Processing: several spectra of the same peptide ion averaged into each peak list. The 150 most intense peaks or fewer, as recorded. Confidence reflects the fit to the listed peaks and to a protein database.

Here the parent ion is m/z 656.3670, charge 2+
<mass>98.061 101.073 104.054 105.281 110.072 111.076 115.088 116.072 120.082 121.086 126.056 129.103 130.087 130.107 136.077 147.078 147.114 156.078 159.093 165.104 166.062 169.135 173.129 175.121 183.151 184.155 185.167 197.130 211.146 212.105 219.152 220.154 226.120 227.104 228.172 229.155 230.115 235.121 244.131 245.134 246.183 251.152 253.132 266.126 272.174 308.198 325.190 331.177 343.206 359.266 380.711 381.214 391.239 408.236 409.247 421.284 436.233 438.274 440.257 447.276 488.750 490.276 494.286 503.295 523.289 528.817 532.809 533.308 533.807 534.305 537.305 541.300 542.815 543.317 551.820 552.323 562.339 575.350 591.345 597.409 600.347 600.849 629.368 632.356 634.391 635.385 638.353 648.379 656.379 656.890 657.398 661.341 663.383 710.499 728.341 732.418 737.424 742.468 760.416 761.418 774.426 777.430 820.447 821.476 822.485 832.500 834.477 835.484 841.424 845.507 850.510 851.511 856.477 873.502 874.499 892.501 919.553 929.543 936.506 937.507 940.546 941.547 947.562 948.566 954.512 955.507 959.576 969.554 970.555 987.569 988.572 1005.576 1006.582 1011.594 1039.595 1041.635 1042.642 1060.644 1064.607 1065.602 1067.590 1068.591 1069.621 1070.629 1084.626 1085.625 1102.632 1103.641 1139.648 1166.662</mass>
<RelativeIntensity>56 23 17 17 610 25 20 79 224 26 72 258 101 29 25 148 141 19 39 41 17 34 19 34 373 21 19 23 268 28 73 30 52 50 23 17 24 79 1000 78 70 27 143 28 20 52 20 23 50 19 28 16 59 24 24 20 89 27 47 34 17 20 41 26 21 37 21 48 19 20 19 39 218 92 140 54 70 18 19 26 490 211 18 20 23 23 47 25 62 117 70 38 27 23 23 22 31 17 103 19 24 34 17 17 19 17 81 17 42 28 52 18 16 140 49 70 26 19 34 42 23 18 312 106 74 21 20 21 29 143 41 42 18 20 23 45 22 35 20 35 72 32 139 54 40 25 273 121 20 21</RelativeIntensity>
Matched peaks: 116.072: y1, 272.174: y2, 597.409: y5, 710.499: y6, 940.546: y8, 1011.594: y9, 1139.648: y11, 230.115: b3, 98.061: y1-H2O, 1064.607: y10-H2O, 1065.602: y10-NH3, 532.809: y10-H2O++, 533.308: y10-NH3++, 212.105: b3-H2O, 656.379: precursor++, 533.807: y10-NH3++ 13C, 534.305: y10-NH3++ 13C2, 941.547: y8 13C
Potential peptides: {"ATGAADDLLIVRP": "90%"}
Molecular formula: C57H98N16O19 | Monoisotopic mass: 1310.7194 Da | Order taken from the database: A1-T2, L9-V11

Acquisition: The biological material was derived from Escherichia coli. For these spectra the fragmentation method was HCD.